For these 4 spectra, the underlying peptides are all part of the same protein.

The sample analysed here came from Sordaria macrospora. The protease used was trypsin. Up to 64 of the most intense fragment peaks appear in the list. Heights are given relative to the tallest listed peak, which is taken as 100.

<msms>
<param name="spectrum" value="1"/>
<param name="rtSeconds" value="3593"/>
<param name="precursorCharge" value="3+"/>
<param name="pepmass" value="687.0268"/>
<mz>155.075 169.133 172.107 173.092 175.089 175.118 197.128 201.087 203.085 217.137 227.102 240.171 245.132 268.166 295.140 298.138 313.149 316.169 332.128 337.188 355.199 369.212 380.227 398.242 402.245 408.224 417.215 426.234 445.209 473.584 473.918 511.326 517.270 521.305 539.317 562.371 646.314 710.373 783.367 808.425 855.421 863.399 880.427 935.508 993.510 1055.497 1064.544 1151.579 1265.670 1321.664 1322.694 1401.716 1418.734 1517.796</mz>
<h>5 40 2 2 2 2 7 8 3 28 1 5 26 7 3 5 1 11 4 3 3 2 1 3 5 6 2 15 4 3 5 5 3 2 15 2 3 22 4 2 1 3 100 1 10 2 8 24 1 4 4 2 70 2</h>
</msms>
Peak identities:
  169.133 internal PV-CO
  173.092 internal AE-CO
  175.089 internal MA-CO
  175.118 y1
  197.128 internal PV
  201.087 internal AE
  203.085 internal MA
  217.137 a2
  227.102 internal EP
  245.132 b2
  268.166 internal PGI
  298.138 internal AEP
  316.169 b3
  332.128 internal MAE
  355.199 internal PGIS
  369.212 internal SAIP
  402.245 y3
  417.215 a4
  426.234 internal PGISA
  445.209 b4
  517.270 y4
  539.317 internal PGISAI
  646.314 y5
  783.367 y6
  863.399 y7-NH3
  880.427 y7
  993.510 y8
  1064.544 y9
  1151.579 y10
  1401.716 y13-NH3
  1418.734 y13
  1517.796 y14
Possible peptides:
1. LMAEPVPGISAIPHEDNLR (prob. 99%)

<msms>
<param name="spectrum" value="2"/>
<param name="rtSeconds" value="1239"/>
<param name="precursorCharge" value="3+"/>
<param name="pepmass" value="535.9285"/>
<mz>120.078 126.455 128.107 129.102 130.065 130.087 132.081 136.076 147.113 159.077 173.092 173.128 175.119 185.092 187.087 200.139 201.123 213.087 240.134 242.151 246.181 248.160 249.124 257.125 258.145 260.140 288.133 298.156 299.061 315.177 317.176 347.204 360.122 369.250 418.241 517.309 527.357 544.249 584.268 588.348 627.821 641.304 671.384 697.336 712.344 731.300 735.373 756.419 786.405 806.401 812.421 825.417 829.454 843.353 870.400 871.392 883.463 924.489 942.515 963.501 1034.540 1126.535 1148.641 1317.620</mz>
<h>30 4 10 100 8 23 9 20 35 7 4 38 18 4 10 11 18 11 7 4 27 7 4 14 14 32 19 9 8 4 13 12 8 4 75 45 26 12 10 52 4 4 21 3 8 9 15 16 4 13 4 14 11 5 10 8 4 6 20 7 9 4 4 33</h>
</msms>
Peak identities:
  175.119 y1
  242.151 internal AVA
  260.140 a2
  288.133 b2
  347.204 y3
  360.122 internal PDM(+15.99)
  418.241 y4
  517.309 y5
  588.348 y6
  641.304 b5-H2O
  671.384 y7-CH4SO
  735.373 y7
  871.392 b7
  883.463 y9-CH4SO
Possible peptides:
1. TWKENPDM(+15.99)AVATAR (prob. 99%)

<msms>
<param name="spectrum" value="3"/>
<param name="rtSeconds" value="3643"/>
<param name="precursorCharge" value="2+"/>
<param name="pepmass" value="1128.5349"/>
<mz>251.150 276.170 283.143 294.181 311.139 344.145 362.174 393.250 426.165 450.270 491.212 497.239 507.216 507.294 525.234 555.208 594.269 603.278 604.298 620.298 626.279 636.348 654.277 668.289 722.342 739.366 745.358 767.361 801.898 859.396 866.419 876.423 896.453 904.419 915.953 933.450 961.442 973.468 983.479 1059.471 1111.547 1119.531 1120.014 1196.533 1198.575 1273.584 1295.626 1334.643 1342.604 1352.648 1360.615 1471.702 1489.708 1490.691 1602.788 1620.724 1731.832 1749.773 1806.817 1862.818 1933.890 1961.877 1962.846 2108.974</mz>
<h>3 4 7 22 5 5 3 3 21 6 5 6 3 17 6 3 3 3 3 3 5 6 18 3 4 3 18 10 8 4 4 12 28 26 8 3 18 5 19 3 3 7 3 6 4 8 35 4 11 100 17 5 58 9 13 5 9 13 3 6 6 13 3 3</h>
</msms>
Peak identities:
  251.150 internal IH
  276.170 y2-H2O
  283.143 a2
  294.181 y2
  311.139 b2
  344.145 internal DVE
  362.174 internal FDV
  393.250 y3
  426.165 b3
  450.270 y4
  491.212 internal FDVE
  497.239 a4
  507.294 y5
  525.234 b4
  603.278 internal PYEGGV
  626.279 a5
  654.277 b5
  739.366 a6
  745.358 y14++
  767.361 b6
  801.898 y15++
  866.419 y16++
  876.423 a7
  896.453 y8
  904.419 b7
  915.953 y17++
  933.450 a8
  961.442 b8
  973.468 y18++
  983.479 y9
  1111.547 y10
  1119.531 precursor-H2O++
  1120.014 precursor-NH3++
  1198.575 y11
  1273.584 b11
  1295.626 y12
  1334.643 y13-H2O
  1342.604 b12-H2O
  1352.648 y13
  1360.615 b12
  1471.702 y14-H2O
  1489.708 y14
  1602.788 y15
  1620.724 b14
  1731.832 y16
  1749.773 b15
Possible peptides:
1. YFDVEIHGPSQSPYEGGVFK (prob. 99%)

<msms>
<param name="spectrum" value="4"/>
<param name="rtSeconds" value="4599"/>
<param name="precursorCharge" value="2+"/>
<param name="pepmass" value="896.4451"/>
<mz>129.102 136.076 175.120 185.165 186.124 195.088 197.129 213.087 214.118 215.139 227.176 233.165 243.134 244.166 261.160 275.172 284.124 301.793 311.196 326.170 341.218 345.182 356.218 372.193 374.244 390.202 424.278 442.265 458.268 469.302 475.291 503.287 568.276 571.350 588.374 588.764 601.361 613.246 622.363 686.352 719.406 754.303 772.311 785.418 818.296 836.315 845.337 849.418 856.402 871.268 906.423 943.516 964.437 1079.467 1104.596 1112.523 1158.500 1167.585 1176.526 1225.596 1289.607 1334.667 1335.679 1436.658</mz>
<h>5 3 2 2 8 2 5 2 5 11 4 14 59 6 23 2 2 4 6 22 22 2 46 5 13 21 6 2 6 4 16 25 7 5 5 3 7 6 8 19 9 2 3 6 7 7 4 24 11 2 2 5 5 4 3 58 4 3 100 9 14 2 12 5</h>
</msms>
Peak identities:
  129.102 y1-H2O
  136.076 imm Y
  213.087 internal PD
  215.139 a2
  233.165 internal LF-CO
  243.134 b2
  244.166 y2
  261.160 internal LF
  326.170 internal LPD
  341.218 y3
  356.218 b3
  372.193 internal ELF-H2O
  374.244 internal LFL
  390.202 internal ELF
  442.265 y4
  475.291 a4
  503.287 b4
  588.764 y10++
  686.352 y6
  785.418 y7-CH4SO
  849.418 y7
  964.437 y8
  1079.467 y9
  1112.523 y10-CH4SO
  1158.500 y10-H2O
  1176.526 y10
  1289.607 y11
  1436.658 y12
Possible peptides:
1. LELFLPDDYPM(+15.99)TPPK (prob. 99%)

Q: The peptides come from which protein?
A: E2 ubiquitin-conjugating enzyme (SMACR_05013, A0A8S9A2P7).

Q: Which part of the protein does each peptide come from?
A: LMAEPVPGISAIPHEDNLR (14-32), YFDVEIHGPSQSPYEGGVFK (33-52), LELFLPDDYPMTPPK (53-67), TWKENPDMAVATAR (127-140).

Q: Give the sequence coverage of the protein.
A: That is 68 of 150 residues, so 45%.